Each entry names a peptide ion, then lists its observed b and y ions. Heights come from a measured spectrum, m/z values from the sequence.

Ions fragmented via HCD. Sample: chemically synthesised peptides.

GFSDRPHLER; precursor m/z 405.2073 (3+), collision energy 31
1. 175.119 : 0.122 [y1+]
2. 205.097 : 0.035 [b2+]
3. 277.656 : 0.011 [y4++]
4. 304.162 : 0.013 [y2+]
5. 326.182 : 0.019 [y5++]
6. 399.188 : 0.012 [b7++]
7. 404.233 : 0.146 [y6++]
8. 417.246 : 0.037 [y3+]
9. 461.746 : 0.096 [y7++]
10. 505.262 : 1.000 [y8++]
11. 554.305 : 0.019 [y4+]
12. 578.797 : 0.021 [y9++]
13. 651.357 : 0.097 [y5+]

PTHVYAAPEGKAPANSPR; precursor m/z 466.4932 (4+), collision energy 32
1. 175.119 : 0.074 [y1+]
2. 199.108 : 0.189 [b2+]
3. 272.172 : 0.060 [y2+]
4. 299.653 : 0.250 [b5++]
5. 321.172 : 0.315 [y6++]
6. 335.171 : 0.305 [b6++]
7. 336.167 : 0.184 [b3+]
8. 356.690 : 0.119 [y7++]
9. 359.204 : 0.095 [y3+]
10. 370.690 : 0.041 [b7++]
11. 375.200 : 1.000 [y11+++]
12. 420.738 : 0.058 [y8++]
13. 435.235 : 0.281 [b4+]
14. 449.249 : 0.269 [y9++]
15. 473.247 : 0.203 [y4+]
16. 513.770 : 0.196 [y10++]
17. 544.284 : 0.172 [y5+]
18. 562.296 : 0.807 [y11++]
19. 597.815 : 0.107 [y12++]
20. 598.298 : 0.263 [b5+]
21. 633.333 : 0.077 [y13++]
22. 641.337 : 0.978 [y6+]
23. 669.336 : 0.412 [b6+]
24. 712.374 : 0.433 [y7+]
25. 740.373 : 0.195 [b7+]
26. 897.490 : 0.133 [y9+]
27. 1026.533 : 0.055 [y10+]

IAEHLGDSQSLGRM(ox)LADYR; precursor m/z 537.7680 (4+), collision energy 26
1. 175.119 : 0.025 [y1+]
2. 185.128 : 0.096 [b2+]
3. 226.119 : 0.009 [b4++]
4. 311.171 : 0.006 [b6++]
5. 338.182 : 0.656 [y2+]
6. 368.685 : 0.061 [b7++]
7. 370.862 : 0.025 [y9+++]
8. 399.873 : 0.024 [y10+++]
9. 412.201 : 0.079 [b8++]
10. 442.559 : 0.010 [y11+++]
11. 451.230 : 0.101 [b4+]
12. 453.209 : 0.071 [y3+]
13. 470.737 : 0.008 [y7++]
14. 471.570 : 0.011 [y12+++]
15. 476.230 : 0.078 [b9++]
16. 499.248 : 0.338 [y8++]
17. 504.581 : 0.012 [b14+++]
18. 519.746 : 0.069 [b10++]
19. 524.246 : 0.027 [y4+]
20. 555.790 : 0.292 [y9++]
21. 564.314 : 0.033 [b5+]
22. 566.614 : 0.012 [y15+++]
23. 599.306 : 1.000 [y10++]
24. 612.300 : 0.102 [y16+++]
25. 621.336 : 0.008 [b6+]
26. 637.330 : 0.012 [y5+]
27. 655.315 : 0.172 [y17+++]
28. 663.335 : 0.106 [y11++]
29. 678.994 : 0.649 [y18+++]
30. 706.851 : 0.069 [y12++]
31. 736.362 : 0.130 [b7+]
32. 756.367 : 0.041 [b14++]
33. 764.365 : 0.013 [y13++]
34. 784.366 : 0.053 [y6+]
35. 792.875 : 0.145 [y14++]
36. 812.909 : 0.024 [b15++]
37. 823.394 : 0.107 [b8+]
38. 849.417 : 0.156 [y15++]
39. 951.453 : 0.045 [b9+]
40. 1038.485 : 0.031 [b10+]

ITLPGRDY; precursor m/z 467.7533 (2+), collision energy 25
1. 182.081 : 0.003 [y1+]
2. 215.139 : 0.213 [b2+]
3. 297.108 : 0.002 [y2+]
4. 304.145 : 0.178 [y5++]
5. 328.223 : 0.008 [b3+]
6. 360.687 : 0.191 [y6++]
7. 377.216 : 0.001 [b7++]
8. 411.211 : 0.003 [y7++]
9. 425.276 : 0.001 [b4+]
10. 453.209 : 0.002 [y3+]
11. 510.231 : 0.034 [y4+]
12. 607.283 : 1.000 [y5+]
13. 638.398 : 0.001 [b6+]
14. 720.367 : 0.335 [y6+]
15. 821.415 : 0.162 [y7+]

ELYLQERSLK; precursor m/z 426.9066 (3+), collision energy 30
1. 147.113 : 0.164 [y1+]
2. 243.134 : 0.035 [b2+]
3. 252.169 : 0.018 [y4++]
4. 260.197 : 0.020 [y2+]
5. 316.690 : 0.085 [y5++]
6. 347.229 : 0.020 [y3+]
7. 380.719 : 0.451 [y6++]
8. 437.261 : 1.000 [y7++]
9. 503.330 : 0.067 [y4+]
10. 518.793 : 0.751 [y8++]
11. 575.335 : 0.036 [y9++]
12. 632.373 : 0.202 [y5+]
13. 760.431 : 0.397 [y6+]
14. 873.515 : 0.078 [y7+]

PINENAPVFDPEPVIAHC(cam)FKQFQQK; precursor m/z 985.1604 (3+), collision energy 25
1. 211.144 : 0.103 [b2+]
2. 275.171 : 0.041 [y2+]
3. 325.187 : 0.176 [b3+]
4. 403.230 : 0.019 [y3+]
5. 454.230 : 0.197 [b4+]
6. 550.298 : 0.047 [y4+]
7. 568.273 : 0.136 [b5+]
8. 625.809 : 0.038 [y9++]
9. 639.310 : 0.485 [b6+]
10. 661.327 : 0.032 [y10++]
11. 678.357 : 0.023 [y5+]
12. 717.869 : 0.035 [y11++]
13. 736.362 : 0.018 [b7+]
14. 806.452 : 0.020 [y6+]
15. 815.930 : 0.151 [y13++]
16. 835.431 : 0.039 [b8+]
17. 920.965 : 0.052 [b17++]
18. 928.977 : 0.552 [y15++]
19. 982.499 : 0.025 [b9+]
20. 986.491 : 1.000 [y16++]
21. 1060.025 : 0.081 [y17++]
22. 1097.526 : 0.107 [b10+]
23. 1109.559 : 0.037 [y18++]
24. 1113.551 : 0.052 [y8+]
25. 1158.086 : 0.673 [y19++]
26. 1193.604 : 0.101 [y20++]
27. 1194.579 : 0.192 [b11+]
28. 1250.610 : 0.102 [y9+]
29. 1250.626 : 0.102 [y21++]
30. 1321.647 : 0.048 [y10+]
31. 1323.622 : 0.050 [b12+]
32. 1434.731 : 0.050 [y11+]
33. 1630.852 : 0.031 [y13+]
34. 1856.948 : 0.026 [y15+]

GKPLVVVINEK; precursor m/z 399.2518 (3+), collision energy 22
1. 147.113 : 0.034 [y1+]
2. 186.124 : 0.056 [b2+]
3. 198.634 : 0.002 [b4++]
4. 248.168 : 0.042 [b5++]
5. 252.145 : 0.044 [y4++]
6. 276.155 : 0.048 [y2+]
7. 297.702 : 0.067 [b6++]
8. 301.679 : 0.161 [y5++]
9. 347.237 : 0.030 [b7++]
10. 351.213 : 0.105 [y6++]
11. 390.198 : 0.263 [y3+]
12. 396.261 : 0.278 [b4+]
13. 495.329 : 0.828 [b5+]
14. 503.282 : 0.836 [y4+]
15. 505.816 : 0.033 [y9++]
16. 594.397 : 0.406 [b6+]
17. 602.351 : 1.000 [y5+]
18. 693.466 : 0.073 [b7+]
19. 701.419 : 0.336 [y6+]
20. 800.488 : 0.017 [y7+]

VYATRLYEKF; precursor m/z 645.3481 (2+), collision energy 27
1. 166.086 : 0.081 [y1+]
2. 263.139 : 0.334 [b2+]
3. 294.181 : 0.305 [y2+]
4. 334.176 : 0.068 [b3+]
5. 423.224 : 0.108 [y3+]
6. 498.761 : 0.029 [b8++]
7. 514.282 : 0.093 [y8++]
8. 562.809 : 0.213 [b9++]
9. 586.287 : 0.046 [y4+]
10. 591.325 : 0.069 [b5+]
11. 595.814 : 0.255 [y9++]
12. 699.371 : 0.027 [y5+]
13. 704.409 : 0.121 [b6+]
14. 855.472 : 0.049 [y6+]
15. 867.472 : 0.331 [b7+]
16. 956.520 : 0.147 [y7+]
17. 996.515 : 1.000 [b8+]
18. 1027.557 : 0.572 [y8+]
19. 1124.610 : 0.123 [b9+]
20. 1190.620 : 0.180 [y9+]

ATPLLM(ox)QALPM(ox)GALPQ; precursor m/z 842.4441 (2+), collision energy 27
1. 147.076 : 0.065 [y1+]
2. 173.092 : 0.003 [b2+]
3. 244.129 : 1.000 [y2+]
4. 270.145 : 0.004 [b3+]
5. 357.213 : 0.089 [y3+]
6. 383.229 : 0.010 [b4+]
7. 485.272 : 0.003 [y5+]
8. 496.313 : 0.016 [b5+]
9. 632.307 : 0.009 [y6+]
10. 643.348 : 0.021 [b6+]
11. 729.360 : 0.155 [y7+]
12. 771.407 : 0.020 [b7+]
13. 842.444 : 0.113 [y8+]
14. 955.528 : 0.192 [b9+]
15. 1041.540 : 0.004 [y10+]
16. 1188.575 : 0.003 [y11+]
17. 1199.616 : 0.010 [b11+]
18. 1256.638 : 0.005 [b12+]
19. 1327.675 : 0.033 [b13+]
20. 1440.759 : 0.071 [b14+]

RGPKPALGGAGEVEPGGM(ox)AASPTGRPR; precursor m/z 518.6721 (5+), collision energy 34
1. 175.119 : 0.025 [y1+]
2. 214.130 : 0.014 [b2+]
3. 272.172 : 0.053 [y2+]
4. 304.187 : 0.003 [b6++]
5. 342.201 : 0.061 [y6++]
6. 353.850 : 0.007 [y10+++]
7. 360.729 : 0.020 [b7++]
8. 364.537 : 0.003 [b12+++]
9. 385.717 : 0.070 [y7++]
10. 389.240 : 0.016 [b8++]
11. 417.751 : 0.031 [b9++]
12. 421.236 : 0.126 [y8++]
13. 424.216 : 1.000 [y13+++]
14. 439.278 : 0.148 [b4+]
15. 453.269 : 0.099 [b10++]
16. 456.754 : 0.244 [y9++]
17. 481.780 : 0.148 [b11++]
18. 485.294 : 0.006 [y4+]
19. 500.253 : 0.007 [y15+++]
20. 530.272 : 0.055 [y10++]
21. 546.301 : 0.812 [b12++]
22. 558.783 : 0.084 [y11++]
23. 586.342 : 0.007 [y5+]
24. 587.293 : 0.269 [y12++]
25. 595.836 : 0.214 [b13++]
26. 607.367 : 0.027 [b6+]
27. 635.820 : 0.519 [y13++]
28. 636.320 : 0.313 [b21+++]
29. 660.357 : 0.094 [b14++]
30. 683.395 : 0.044 [y6+]
31. 700.341 : 0.019 [y14++]
32. 720.452 : 0.034 [b7+]
33. 770.427 : 0.020 [y7+]
34. 777.473 : 0.015 [b8+]
35. 834.494 : 0.009 [b9+]
36. 841.464 : 0.012 [y8+]
37. 905.532 : 0.012 [b10+]
38. 912.501 : 0.004 [y9+]
39. 962.553 : 0.012 [b11+]
40. 1091.596 : 0.057 [b12+]
41. 1190.664 : 0.004 [b13+]

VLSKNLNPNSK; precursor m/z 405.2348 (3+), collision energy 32
1. 147.113 : 0.096 [y1+]
2. 213.160 : 0.132 [b2+]
3. 223.124 : 0.054 [y4++]
4. 234.145 : 0.208 [y2+]
5. 348.188 : 0.122 [y3+]
6. 445.241 : 1.000 [y4+]
7. 457.756 : 0.156 [y8++]
8. 501.272 : 0.260 [y9++]
9. 542.330 : 0.035 [b5+]
10. 557.814 : 0.112 [y10++]
11. 559.283 : 0.261 [y5+]
12. 655.414 : 0.012 [b6+]
13. 672.367 : 0.213 [y6+]
14. 786.410 : 0.561 [y7+]
15. 914.505 : 0.043 [y8+]
16. 1001.537 : 0.028 [y9+]